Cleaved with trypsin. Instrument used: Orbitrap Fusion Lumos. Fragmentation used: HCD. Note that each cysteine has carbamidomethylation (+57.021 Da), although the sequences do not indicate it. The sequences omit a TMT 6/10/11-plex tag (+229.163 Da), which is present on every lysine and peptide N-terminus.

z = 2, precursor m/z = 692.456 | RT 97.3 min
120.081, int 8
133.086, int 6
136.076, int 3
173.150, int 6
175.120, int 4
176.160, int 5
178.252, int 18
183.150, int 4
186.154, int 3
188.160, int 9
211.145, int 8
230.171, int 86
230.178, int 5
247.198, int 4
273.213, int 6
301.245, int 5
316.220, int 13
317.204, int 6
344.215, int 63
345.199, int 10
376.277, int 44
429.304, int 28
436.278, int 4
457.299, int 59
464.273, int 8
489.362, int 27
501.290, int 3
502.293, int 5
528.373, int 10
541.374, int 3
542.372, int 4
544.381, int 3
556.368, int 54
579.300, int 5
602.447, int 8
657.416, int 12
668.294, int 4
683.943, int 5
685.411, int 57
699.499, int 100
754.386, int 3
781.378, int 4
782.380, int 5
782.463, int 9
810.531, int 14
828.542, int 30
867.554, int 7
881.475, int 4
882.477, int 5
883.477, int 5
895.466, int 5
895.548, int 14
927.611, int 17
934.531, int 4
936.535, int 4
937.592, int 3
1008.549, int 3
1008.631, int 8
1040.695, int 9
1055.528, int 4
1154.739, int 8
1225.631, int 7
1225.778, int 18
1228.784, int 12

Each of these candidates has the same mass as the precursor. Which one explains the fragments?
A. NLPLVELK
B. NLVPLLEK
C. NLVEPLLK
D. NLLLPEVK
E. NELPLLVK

C

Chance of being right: 99%
Labelled peaks:
376.28: y1+
489.36: y2+
602.45: y3+
699.50: y4+
828.54: y5+
927.61: y6+
1040.70: y7+
344.22: b1+
457.30: b2+
556.37: b3+
685.41: b4+
782.46: b5+
895.55: b6+
1008.63: b7+
810.53: y5-H2O+
316.22: a1+
429.30: a2+
528.37: a3+
657.42: a4+
867.55: a6+
683.94: p-NH3++
183.15: internal PL-CO
211.15: internal PL
230.17: cleaved tag